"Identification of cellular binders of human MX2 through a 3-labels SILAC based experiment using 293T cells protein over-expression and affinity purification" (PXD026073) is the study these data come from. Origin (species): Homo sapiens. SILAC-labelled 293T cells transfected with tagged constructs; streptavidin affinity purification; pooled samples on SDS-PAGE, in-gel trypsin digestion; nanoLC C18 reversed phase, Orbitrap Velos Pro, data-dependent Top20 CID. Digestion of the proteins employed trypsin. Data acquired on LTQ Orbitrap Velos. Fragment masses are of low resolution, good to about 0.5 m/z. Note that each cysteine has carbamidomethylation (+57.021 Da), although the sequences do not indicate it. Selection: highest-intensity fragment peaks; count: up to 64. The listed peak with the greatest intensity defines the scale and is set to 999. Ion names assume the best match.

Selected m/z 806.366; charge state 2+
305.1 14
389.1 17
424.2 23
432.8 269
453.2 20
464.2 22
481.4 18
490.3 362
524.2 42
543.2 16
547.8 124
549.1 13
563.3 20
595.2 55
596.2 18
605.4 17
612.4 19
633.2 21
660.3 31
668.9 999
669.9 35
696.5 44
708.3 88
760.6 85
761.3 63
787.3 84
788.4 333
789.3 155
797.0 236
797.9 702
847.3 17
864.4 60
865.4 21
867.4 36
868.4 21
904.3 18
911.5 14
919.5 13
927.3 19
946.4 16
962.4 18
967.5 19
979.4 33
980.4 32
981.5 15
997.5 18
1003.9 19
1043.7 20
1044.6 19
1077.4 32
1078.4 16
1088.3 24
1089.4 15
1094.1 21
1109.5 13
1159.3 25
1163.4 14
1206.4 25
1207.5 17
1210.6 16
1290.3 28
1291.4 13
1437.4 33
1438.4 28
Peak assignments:
453.2 y3
524.2 y4
595.2 y5
708.3 y6
864.4 y7
432.8 y7(2+)
979.4 y8
490.3 y8(2+)
547.8 y9(2+)
668.9 y11(2+)
633.2 b5
1088.3 b9
1159.3 b10
1290.3 b11
1077.4 y9-NH3
1206.4 y10-NH3
797.0 precursor-H2O(2+)
596.2 y5 13C
865.4 y7 13C
1078.4 y9-NH3 13C
1089.4 b9 13C
1207.5 y10-NH3 13C
1291.4 b11 13C
Proposed peptide: CDIEDDRLAAMFR
Confidence: 0.99
Mods: only the fixed ones
Calculated monoisotopic mass: 1610.7181 Da
Bonds covered: 9 of 12
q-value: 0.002
Protein match: Acetyl-CoA carboxylase 1 (ACACA, Q13085)
Location: 1297-1309
Taxon: Homo sapiens
Measured neutral mass: 1610.717 Da
Stretches of unproven order: C1-D2, I3-E4, F12-R13